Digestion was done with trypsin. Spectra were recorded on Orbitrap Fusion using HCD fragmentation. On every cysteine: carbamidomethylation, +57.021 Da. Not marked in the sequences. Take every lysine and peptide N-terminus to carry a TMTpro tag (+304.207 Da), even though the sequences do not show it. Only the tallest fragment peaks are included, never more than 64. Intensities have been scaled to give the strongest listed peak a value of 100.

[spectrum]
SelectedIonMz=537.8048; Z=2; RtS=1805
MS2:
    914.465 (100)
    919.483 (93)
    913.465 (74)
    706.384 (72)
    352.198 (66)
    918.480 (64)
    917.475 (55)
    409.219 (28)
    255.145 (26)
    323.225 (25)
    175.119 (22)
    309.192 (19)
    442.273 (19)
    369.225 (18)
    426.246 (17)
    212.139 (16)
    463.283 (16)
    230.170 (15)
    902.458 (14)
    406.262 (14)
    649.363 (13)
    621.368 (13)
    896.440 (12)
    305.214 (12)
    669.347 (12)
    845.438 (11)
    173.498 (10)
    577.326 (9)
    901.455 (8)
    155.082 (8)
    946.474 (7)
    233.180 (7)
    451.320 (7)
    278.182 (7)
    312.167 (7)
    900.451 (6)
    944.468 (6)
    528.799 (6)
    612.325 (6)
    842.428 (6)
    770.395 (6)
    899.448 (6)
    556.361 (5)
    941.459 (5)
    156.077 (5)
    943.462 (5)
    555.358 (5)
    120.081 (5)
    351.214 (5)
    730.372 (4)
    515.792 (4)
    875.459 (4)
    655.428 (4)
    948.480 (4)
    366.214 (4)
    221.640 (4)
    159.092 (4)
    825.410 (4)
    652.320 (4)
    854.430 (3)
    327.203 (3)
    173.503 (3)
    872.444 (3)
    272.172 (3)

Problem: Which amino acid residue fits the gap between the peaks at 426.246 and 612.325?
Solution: Between the peaks lies a gap of 186.079, matching tryptophan (W), for which the residue mass is 186.079.

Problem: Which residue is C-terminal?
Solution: R, that is, arginine.

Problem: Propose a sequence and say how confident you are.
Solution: TGWGPPR
Estimated probability: 99%
Close rivals: none found

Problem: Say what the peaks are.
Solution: 159.09 = immonium W | 175.12 = y1 | 255.15 = y2-17 | 272.17 = y2 | 305.21 = cleaved tag | 351.21 = y3-18 | 352.20 = y3-17 | 369.23 = y3 | 406.26 = b1 | 409.22 = y4-17 | 426.25 = y4 | 463.28 = b2 | 528.80 = precursor-18^2+ | 612.33 = y5 | 621.37 = a3 | 649.36 = b3 | 652.32 = y6-17 | 669.35 = y6 | 706.38 = b4

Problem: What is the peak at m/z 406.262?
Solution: That's b1 at m/z 406.262, in other words the first residue (T), charge 1+.

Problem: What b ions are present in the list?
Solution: b1, b2, b3 and b4.

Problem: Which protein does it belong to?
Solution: Branched-chain-amino-acid aminotransferase, mitochondrial (Bcat2, O35854), residues 74 to 80.